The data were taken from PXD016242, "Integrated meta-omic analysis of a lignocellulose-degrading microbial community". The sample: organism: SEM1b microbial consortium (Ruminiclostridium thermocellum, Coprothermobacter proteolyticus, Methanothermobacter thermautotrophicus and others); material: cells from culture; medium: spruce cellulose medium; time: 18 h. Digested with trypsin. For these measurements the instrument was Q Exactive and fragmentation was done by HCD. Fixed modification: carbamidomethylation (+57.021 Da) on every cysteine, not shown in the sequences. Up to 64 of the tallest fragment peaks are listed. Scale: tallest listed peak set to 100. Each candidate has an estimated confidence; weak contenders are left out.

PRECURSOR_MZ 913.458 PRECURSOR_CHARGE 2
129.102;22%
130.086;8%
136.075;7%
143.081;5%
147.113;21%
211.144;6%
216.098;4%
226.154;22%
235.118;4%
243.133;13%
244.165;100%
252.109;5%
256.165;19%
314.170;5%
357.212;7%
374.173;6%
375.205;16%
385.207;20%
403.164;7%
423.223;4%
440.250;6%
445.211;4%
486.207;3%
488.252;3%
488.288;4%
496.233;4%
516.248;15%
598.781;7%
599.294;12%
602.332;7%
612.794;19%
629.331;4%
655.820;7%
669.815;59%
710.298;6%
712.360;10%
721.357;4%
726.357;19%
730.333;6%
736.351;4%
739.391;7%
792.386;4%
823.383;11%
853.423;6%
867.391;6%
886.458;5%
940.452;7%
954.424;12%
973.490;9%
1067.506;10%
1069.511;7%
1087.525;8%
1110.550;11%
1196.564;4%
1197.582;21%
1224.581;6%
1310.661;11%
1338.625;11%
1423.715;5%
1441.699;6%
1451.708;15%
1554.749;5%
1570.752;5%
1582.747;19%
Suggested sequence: AAIEMLSHSFHNLMPK
Confidence: 99%
Mods: none; Matched intensity: 83%; Neutral mass: 1824.901 Da
Assignments:
  147.113 y(1)
  244.165 y(2)
  375.205 y(3)
  488.288 y(4)
  602.332 y(5)
  739.391 y(6)
  886.458 y(7)
  973.490 y(8)
  1110.550 y(9)
  1197.582 y(10)
  599.294 y(10)^2
  1310.661 y(11)
  1441.699 y(12)
  721.357 y(12)^2
  1570.752 y(13)
  143.081 b(2)
  256.165 b(3)
  385.207 b(4)
  516.248 b(5)
  629.331 b(6)
  853.423 b(8)
  940.452 b(9)
  1087.525 b(10)
  1224.581 b(11)
  612.794 b(11)^2
  1338.625 b(12)
  669.815 b(12)^2
  1451.708 b(13)
  726.357 b(13)^2
  1582.747 b(14)
  129.102 y(1)-H2O
  130.086 y(1)-NH3
  226.154 y(2)-H2O
  1069.511 b(10)-H2O
  357.212 a(4)
  488.252 a(5)
  1423.715 a(13)
  1554.749 a(14)
  243.133 internal IE
  252.109 internal HN
  314.170 internal AIE
  374.173 internal IEM
  445.211 internal AIEM
  486.207 internal SFHN
  496.233 internal HNLM